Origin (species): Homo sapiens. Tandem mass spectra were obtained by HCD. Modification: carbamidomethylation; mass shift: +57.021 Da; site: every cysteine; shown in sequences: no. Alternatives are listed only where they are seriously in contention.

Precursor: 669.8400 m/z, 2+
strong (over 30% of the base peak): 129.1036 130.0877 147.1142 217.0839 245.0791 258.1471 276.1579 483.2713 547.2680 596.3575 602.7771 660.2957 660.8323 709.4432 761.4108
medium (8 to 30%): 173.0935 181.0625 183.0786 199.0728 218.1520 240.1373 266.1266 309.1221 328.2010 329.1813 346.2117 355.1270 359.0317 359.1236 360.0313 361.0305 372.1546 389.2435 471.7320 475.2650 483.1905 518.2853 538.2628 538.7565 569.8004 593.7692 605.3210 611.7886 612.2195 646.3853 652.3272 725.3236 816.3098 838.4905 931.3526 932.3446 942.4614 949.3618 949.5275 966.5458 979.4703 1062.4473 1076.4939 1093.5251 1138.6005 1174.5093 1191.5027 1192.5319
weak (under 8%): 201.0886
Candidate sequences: {"Q[Deamidated]AGDQELLHQAK": 0.98}
PTMs: deamidation on Q1
Formula: C56H91N17O21
Monoisotopic mass: 1337.6575 Da
Mass error: +5.9 ppm
Intensity explained: 42%
From protein: Synapse-associated protein 1 (SYAP1, Q96A49)
Position in protein: 44-55
Protein's organism: Homo sapiens
Neutral mass: 1337.665 Da
Order not fixed by the main ion series: G3-D4
Annotation: y1+ (147.1142) | parent-H2O++ (660.8323) | y4+ (483.2713) | y1-H2O+ (129.1036) | y1-NH3+ (130.0877) | y5+ (596.3575) | y6+ (709.4432) | y7+ (838.4905) | y10++ (569.8004) | y10+ (1138.6005) | y3+ (346.2117) | y8-NH3++ (475.2650) | b2-H2O+ (183.0786) | a2+ (173.0935) | y2+ (218.1520) | b4-H2O+ (355.1270) | y11++ (605.3210) | y3-H2O+ (328.2010) | y8+ (966.5458) | y3-NH3+ (329.1813) | b5-H2O+ (483.1905) | y8-NH3+ (949.5275) | int(AGDQ) (372.1546) | b7-H2O+ (725.3236) | b2+ (201.0886)